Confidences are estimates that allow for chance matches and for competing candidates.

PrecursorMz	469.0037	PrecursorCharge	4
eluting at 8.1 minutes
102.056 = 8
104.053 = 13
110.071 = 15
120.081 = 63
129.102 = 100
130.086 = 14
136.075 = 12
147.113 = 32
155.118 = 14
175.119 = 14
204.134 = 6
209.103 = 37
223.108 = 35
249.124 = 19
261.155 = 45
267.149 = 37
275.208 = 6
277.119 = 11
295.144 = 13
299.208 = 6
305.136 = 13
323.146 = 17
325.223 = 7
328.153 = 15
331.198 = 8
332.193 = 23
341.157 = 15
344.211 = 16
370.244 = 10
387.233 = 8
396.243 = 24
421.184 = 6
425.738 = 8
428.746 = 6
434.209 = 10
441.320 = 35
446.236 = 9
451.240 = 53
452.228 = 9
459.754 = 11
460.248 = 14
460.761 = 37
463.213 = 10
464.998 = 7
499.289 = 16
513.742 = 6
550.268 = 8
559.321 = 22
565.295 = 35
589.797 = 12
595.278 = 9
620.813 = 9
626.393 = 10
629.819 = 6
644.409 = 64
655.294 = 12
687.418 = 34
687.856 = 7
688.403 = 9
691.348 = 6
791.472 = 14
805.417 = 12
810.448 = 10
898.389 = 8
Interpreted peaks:
y(1) +K: 147.113
y(4) +EHH: 550.268
y(10)^2: 589.797
y(12)^2 +PV: 687.856
b(5): 499.289
y(1)-H2O: 129.102
y(1)-NH3: 130.086
y(2)-NH3: 267.149
b(9)-H2O^2: 460.761
imm E: 102.056
imm H: 110.071
Matches:
1. KGEIAPVKDSVAQEHHK (0.90)
PTMs: none
Error: +0.2 ppm
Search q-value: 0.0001
Measured neutral mass: 1871.986 Da
Residues the ladder does not order: K1-A5, P6-V7, K8-Q13, E14-H16

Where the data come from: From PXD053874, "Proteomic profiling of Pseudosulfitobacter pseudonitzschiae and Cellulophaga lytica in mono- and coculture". Organisms in this study: Cellulophaga lytica and Pseudosulfitobacter pseudonitzschiae. Recorded for this sample: material: cells from agar colonies; medium: RMAR agar (1.2% agar). For digestion, trypsin was used. Instrument = Orbitrap Exploris 480; fragmentation = HCD.